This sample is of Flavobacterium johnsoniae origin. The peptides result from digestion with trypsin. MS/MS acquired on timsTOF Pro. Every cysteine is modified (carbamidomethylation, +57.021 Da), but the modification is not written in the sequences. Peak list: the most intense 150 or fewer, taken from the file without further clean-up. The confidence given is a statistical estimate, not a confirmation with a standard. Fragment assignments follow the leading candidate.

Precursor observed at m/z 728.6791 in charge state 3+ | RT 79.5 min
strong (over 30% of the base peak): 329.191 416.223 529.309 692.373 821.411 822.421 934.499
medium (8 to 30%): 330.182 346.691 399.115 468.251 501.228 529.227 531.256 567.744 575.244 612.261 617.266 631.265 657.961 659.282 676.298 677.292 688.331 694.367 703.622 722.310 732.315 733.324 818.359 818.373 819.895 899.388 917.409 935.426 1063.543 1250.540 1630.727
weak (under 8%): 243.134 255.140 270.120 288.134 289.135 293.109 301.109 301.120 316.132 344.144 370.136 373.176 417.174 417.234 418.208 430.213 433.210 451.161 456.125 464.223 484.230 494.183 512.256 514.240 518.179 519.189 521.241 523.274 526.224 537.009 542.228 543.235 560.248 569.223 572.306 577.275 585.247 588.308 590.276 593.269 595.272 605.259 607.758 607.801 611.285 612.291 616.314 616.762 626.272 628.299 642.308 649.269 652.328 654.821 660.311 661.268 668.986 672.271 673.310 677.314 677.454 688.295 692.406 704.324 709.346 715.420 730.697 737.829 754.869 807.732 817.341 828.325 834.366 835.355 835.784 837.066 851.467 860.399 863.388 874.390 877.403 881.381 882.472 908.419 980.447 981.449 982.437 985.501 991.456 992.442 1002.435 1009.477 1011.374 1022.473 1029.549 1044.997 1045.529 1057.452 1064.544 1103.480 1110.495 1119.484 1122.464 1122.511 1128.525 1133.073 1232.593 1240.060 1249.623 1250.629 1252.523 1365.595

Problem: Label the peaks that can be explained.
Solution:
* 329.191 = y3+
* 416.223 = y4+
* 529.309 = y5+
* 692.373 = y6+
* 346.691 = y6++
* 821.411 = y7+
* 934.499 = y8+
* 1063.543 = y9+
* 1249.623 = y10+
* 754.869 = y13++
* 301.120 = b3+
* 529.227 = b5+
* 676.298 = b6+
* 834.366 = b8+
* 1250.540 = b11+
* 1045.529 = y9-H2O+
* 523.274 = y9-H2O++
* 1232.593 = y10-NH3+
* 616.314 = y10-H2O++
* 819.895 = y14-NH3++
* 991.456 = y17-NH3++
* 399.115 = b4-NH3+
* 817.341 = b8-NH3+
* 917.409 = b9-H2O+
* 1103.480 = b10-H2O+
* 501.228 = a5+
* 243.134 = internal-EL
* 288.134 = internal-TW
* 316.132 = internal-WE
* 344.144 = internal-DDL
* 417.174 = internal-TWE
* 433.210 = internal-DLFG
* 1064.544 = y9+ 13C
* 1250.629 = y10+ 13C

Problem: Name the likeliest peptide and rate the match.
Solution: NADDLFGTTWELEYISGPR (99%)

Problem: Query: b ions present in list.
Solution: b3, b5, b6, b8 and b11.

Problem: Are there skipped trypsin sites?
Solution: Zero.

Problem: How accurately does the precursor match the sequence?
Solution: The calculated m/z comes out at 728.6796, for an error of -0.8 ppm.

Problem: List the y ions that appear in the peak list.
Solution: y3, y4, y5, y6, y7, y8, y9, y10 and y13.